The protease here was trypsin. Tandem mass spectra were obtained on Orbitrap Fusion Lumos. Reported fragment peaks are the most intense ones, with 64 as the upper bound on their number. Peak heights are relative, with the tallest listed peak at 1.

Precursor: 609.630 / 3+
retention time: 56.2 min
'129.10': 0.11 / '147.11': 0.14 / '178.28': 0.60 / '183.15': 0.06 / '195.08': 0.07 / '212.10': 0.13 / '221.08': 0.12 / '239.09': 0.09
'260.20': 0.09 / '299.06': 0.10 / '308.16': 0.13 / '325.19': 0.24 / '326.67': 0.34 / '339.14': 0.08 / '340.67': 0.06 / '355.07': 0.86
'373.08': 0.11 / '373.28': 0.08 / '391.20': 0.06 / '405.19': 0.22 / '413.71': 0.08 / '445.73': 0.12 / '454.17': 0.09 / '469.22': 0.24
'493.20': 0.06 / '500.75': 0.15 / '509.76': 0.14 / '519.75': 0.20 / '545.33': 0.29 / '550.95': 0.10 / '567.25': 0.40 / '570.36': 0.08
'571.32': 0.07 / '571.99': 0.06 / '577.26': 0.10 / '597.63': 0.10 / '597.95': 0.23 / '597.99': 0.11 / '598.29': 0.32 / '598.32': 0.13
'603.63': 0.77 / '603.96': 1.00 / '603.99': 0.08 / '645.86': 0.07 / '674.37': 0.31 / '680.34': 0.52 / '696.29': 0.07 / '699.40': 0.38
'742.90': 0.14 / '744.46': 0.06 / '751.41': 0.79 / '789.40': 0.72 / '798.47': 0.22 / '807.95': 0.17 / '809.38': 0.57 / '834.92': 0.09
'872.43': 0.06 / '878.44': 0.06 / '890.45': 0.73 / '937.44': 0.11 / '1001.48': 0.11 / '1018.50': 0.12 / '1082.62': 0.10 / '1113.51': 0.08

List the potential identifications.
SGGHDLLEQTDEGDILK
Confidence: confident
Competing matches: none in contention

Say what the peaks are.
147.11: y(1), 260.20: y(2), 373.28: y(3), 545.33: y(5), 674.37: y(6), 789.40: y(7), 890.45: y(8), 445.73: y(8) 2+, 1018.50: y(9), 509.76: y(9) 2+, 339.14: b(4), 454.17: b(5), 567.25: b(6), 680.34: b(7), 340.67: b(7) 2+, 809.38: b(8), 405.19: b(8) 2+, 937.44: b(9), 469.22: b(9) 2+, 519.75: b(10) 2+, 577.26: b(11) 2+, 129.10: y(1)-H2O, 872.43: y(8)-H2O, 1001.48: y(9)-NH3, 500.75: y(9)-H2O 2+, 603.63: p-H2O 3+, 603.96: p-NH3 3+

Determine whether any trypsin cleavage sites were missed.
None were missed.